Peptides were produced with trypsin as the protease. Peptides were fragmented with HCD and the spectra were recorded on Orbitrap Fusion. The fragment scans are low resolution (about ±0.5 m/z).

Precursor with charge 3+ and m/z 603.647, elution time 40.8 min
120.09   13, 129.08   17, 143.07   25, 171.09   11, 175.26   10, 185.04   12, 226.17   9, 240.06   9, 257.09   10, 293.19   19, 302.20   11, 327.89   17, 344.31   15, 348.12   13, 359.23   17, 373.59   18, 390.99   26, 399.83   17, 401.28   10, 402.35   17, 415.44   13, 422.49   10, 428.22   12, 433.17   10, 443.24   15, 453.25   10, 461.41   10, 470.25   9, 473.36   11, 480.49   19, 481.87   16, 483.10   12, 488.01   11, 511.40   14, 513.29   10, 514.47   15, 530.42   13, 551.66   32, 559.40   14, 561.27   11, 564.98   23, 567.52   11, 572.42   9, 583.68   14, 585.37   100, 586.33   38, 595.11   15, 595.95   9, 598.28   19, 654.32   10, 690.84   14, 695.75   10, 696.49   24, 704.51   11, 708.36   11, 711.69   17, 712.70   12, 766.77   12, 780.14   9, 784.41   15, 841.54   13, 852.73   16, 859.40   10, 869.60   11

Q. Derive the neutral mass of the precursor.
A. Neutral mass: 1807.919 Da; formula: (m/z − 1.00728) × 3.

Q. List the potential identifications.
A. QNVQIASGAVGAQPSPER - 99%

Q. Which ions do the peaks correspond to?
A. 585.37: y5, 586.33: y5 isotope, 784.41: y7, 869.60: b9, 513.29: b11²⁺, 453.25: b4-NH3, 175.26: y1, 401.28: y3, 654.32: b6, 470.25: b4 or y4-H2O

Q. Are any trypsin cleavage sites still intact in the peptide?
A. The peptide contains none.

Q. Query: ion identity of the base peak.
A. You are looking at y5 at m/z 585.37, which corresponds to the last 5 residues (PSPER), charge 1+.